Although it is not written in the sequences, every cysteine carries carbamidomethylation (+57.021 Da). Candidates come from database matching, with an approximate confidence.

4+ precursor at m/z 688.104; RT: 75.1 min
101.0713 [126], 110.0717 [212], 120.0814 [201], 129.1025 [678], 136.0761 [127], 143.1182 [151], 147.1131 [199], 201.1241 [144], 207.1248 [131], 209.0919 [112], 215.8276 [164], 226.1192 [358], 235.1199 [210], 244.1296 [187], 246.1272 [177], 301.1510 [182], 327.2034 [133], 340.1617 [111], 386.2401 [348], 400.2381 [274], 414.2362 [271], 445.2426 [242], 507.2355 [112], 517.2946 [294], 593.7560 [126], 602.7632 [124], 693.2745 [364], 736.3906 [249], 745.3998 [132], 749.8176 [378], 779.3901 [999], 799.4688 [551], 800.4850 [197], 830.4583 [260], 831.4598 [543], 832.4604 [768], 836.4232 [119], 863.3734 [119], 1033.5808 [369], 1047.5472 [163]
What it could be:
* DKGIPMESMHVYQTVPHPGIQGSLK (confidence 0.90)
Chemical formula: C121H193N33O36S2; Calculated mass: 2748.3727 Da; Explained intensity: 53%; Protein match: Uroporphyrinogen-III synthase (Uros, P51163); Observed mass: 2748.387 Da
Assigned peaks: 147.11: y1, 799.47: y8, 400.24: y8++, 1033.58: y10, 517.29: y10++, 779.39: y21+++, 244.13: b2, 301.15: b3, 414.24: b4, 129.10: y1-H2O, 386.24: y4-H2O, 226.12: b2-H2O, 201.12: int(TV), 207.12: int(PH-CO), 235.12: int(PH), 101.07: immonium Q, 110.07: immonium H, 136.08: immonium Y

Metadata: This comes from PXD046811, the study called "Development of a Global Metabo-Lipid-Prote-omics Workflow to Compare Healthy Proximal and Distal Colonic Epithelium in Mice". Source species: Mus musculus. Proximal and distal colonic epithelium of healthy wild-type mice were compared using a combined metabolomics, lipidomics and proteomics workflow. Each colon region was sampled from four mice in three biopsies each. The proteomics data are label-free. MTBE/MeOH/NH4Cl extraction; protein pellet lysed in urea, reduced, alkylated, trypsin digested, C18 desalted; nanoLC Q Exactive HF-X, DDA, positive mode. Experimental condition: genotype: wild type; health: healthy. The digesting enzyme was trypsin. Instrument: Q Exactive HF-X; fragmentation: HCD.